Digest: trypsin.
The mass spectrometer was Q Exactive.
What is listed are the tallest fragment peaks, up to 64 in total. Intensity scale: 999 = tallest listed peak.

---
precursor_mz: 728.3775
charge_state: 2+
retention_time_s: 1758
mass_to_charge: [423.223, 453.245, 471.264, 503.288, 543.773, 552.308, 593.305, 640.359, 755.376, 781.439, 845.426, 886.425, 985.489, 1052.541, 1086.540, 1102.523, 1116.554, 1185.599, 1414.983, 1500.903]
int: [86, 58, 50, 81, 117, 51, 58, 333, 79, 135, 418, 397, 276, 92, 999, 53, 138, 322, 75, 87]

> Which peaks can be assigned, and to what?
{"y5": 503.288, "y6 +H": 640.359, "y7 +D": 755.376, "y8 +M": 886.425, "y9 +V": 985.489, "y10 +T": 1086.540, "y10^2": 543.773, "y11 +V": 1185.599, "y11^2": 593.305, "b5": 471.264, "b5-H2O": 453.245, "b6-H2O": 552.308}

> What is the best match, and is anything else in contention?
1. GNVVTVMDHGASLR | 99%